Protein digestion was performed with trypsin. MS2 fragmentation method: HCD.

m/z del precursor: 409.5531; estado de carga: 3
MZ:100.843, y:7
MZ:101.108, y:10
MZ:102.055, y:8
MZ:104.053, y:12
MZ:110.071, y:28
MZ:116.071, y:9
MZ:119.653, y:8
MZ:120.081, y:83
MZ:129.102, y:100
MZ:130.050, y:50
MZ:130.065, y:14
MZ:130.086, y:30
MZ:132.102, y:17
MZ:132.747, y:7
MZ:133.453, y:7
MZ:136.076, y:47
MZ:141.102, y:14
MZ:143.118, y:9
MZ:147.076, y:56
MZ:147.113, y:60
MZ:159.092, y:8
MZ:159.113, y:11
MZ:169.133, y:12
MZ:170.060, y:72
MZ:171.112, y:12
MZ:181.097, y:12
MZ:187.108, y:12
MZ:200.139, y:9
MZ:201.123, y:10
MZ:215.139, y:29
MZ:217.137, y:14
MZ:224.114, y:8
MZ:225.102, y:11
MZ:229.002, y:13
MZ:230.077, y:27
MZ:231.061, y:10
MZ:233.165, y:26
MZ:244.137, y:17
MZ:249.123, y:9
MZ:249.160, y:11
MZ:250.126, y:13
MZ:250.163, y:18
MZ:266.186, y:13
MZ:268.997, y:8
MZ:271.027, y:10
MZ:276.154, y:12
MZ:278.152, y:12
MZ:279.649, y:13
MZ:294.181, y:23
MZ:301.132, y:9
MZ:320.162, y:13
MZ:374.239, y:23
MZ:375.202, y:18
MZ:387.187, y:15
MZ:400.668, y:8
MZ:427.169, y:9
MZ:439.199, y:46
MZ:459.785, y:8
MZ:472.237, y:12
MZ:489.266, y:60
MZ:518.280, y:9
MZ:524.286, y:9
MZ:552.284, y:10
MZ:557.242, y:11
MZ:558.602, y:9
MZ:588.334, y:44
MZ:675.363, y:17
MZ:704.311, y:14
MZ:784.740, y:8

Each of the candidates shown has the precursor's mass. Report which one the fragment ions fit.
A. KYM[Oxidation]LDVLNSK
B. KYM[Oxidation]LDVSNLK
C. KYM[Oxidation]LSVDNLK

KYM[Oxidation]LSVDNLK, choice C.

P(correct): 0.99
Assigned peaks: y1-18 = 129.102; y4 = 489.266; y1 = 147.113; immonium Y = 136.076; b3 = 439.199; y5 = 588.334; y1-17 = 130.086; y3 = 374.239; b3-64 = 375.202; y6 = 675.363; b5^2 = 320.162; y4-17 = 472.237; immonium M = 104.053; b4 = 552.284; a1 = 101.108; a4 = 524.286